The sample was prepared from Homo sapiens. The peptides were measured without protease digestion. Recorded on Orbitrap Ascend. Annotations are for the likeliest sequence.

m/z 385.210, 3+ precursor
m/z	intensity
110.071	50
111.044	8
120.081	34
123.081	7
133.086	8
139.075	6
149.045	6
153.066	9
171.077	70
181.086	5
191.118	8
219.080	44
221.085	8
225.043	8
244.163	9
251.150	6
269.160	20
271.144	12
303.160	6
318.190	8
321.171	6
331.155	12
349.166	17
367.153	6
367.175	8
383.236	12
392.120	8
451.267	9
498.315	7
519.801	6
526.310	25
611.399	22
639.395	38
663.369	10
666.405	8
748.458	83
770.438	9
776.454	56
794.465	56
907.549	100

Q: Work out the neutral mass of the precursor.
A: With 1.00728 as the proton mass, (m/z − 1.00728) × 3 = 1152.608 Da.

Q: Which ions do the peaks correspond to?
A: 269.160 [y2 +HL] | 666.405 [y5 +RQL] | 794.465 [y6 +Q] | 907.549 [y7 +L] | 519.801 [y8^2 +M] | 251.150 [y2-H2O] | 219.080 [a2] | 526.310 [int(LQRQ)] | 110.071 [Imm-H]

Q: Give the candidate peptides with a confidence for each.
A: DMLQRQLHL
Assignment confidence: 0.99
Could also be: none close

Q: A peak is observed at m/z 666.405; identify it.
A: At m/z 666.405 the ion is y5, which denotes the last 5 residues (RQLHL), charge 1+.

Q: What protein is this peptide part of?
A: Rho guanine nucleotide exchange factor 18 (ARHGEF18, Q6ZSZ5), residues 679 to 687.